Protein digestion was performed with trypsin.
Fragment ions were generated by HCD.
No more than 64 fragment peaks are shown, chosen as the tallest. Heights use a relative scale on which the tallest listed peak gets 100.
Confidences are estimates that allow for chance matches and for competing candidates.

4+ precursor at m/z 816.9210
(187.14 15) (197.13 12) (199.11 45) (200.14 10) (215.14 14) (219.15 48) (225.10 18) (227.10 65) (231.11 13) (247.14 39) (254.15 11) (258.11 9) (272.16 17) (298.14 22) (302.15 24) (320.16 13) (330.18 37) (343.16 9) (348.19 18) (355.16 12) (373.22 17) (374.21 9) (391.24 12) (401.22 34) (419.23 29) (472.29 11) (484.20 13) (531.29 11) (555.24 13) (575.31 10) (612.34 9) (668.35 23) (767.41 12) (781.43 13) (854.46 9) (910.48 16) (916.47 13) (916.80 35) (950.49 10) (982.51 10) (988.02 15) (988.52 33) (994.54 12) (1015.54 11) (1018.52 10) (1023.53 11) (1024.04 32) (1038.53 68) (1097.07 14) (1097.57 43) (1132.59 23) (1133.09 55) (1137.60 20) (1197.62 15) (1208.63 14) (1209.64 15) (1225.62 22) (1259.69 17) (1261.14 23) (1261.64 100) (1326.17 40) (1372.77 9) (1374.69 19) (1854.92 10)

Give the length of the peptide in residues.
Length: 31 residues.

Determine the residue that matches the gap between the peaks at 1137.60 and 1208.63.
Difference 71.03, in line with alanine (A) (residue mass 71.04).

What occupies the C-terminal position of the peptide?
Arginine (R).

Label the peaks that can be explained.
531.29 (y4); 668.35 (y5 +H); 781.43 (y6 +L); 910.48 (y7 +E); 1038.53 (y9 +GA); 1137.60 (y10 +V); 1208.63 (y11 +A); 988.02 (y18(2+)); 1023.53 (y19(2+) +A); 1097.07 (y20(2+) +F); 1132.59 (y21(2+) +A); 1225.62 (y23(2+) +GE); 1261.14 (y24(2+) +A); 916.47 (y26(3+) +PE); 247.14 (b2 +VF); 348.19 (b3 +T); 419.23 (b4 +A); 330.18 (b3-H2O); 401.22 (b4-H2O); 219.15 (a2); 391.24 (a4); 254.15 (internal-TAV-H2O); 258.11 (internal-EAG); 272.16 (internal-TAV); 298.14 (internal-PEA); 302.15 (internal-FTA-H2O); 320.16 (internal-FTA); 343.16 (internal-AAEA); 355.16 (internal-PEAG); 484.20 (internal-PEAGE); 555.24 (internal-PEAGEA); 916.80 (y26(3+) isotope); 988.52 (y18(2+) isotope); 1133.09 (y21(2+) isotope); 1209.64 (y11 isotope)

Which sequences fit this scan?
VFTAVPEAGEAFAPIREAAEAVGAELHQVER, 0.99

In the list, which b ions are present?
b2, b3 and b4.